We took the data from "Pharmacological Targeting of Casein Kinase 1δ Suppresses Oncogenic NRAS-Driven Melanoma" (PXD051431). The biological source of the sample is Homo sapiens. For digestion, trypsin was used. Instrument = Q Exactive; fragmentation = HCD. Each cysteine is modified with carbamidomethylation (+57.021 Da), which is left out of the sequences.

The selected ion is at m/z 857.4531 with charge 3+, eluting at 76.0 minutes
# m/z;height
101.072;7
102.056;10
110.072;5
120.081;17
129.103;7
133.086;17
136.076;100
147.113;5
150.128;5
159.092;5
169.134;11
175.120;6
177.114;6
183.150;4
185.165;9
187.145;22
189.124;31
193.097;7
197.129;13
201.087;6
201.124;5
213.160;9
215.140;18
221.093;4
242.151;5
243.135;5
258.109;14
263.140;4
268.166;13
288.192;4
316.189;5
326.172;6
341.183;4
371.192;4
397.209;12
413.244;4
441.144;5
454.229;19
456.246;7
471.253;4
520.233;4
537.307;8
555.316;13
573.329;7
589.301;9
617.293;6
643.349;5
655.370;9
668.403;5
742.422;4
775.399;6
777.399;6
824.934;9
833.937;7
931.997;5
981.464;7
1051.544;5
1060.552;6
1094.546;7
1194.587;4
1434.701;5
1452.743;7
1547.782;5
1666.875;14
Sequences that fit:
1. TLTGTVIDSGDGVTHVIPVAEGYVIG (90%)
Calculated mass: 2569.3275 Da
Precursor mass error: +3.9 ppm
Explained intensity: 66%
Bond coverage: 9 of 25
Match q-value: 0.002
Protein: Actin-related protein 3 (ACTR3, P61158)
Organism: Homo sapiens
Measured neutral mass: 2569.337 Da
Peptide ends: one end was not made by the enzyme
Annotation:
Y immonium 136.08
y(2) 189.12
a(2) 187.15
PVAEG internal 454.23
b(2) 215.14
b(17) 1666.88
AEG internal 258.11
b(2)-H2O 197.13
b(6)-H2O 555.32
PVA internal 268.17
PVAE internal 397.21
E immonium 102.06
VI-CO internal 185.17
VI internal 213.16
b(17)-H2O²⁺ 824.93
b(5)-H2O 456.25
b(6) 573.33
b(17)²⁺ 833.94
GY-CO internal 193.10
b(22)²⁺ 1060.55
PVAEGY internal 617.29
b(16)²⁺ 777.40
AE internal 201.09
H immonium 110.07
b(22)-H2O²⁺ 1051.54
TV internal 201.12
b(19)²⁺ 932.00
b(7)-H2O 668.40
b(3) 316.19
GY internal 221.09
YV internal 263.14
y(3) 288.19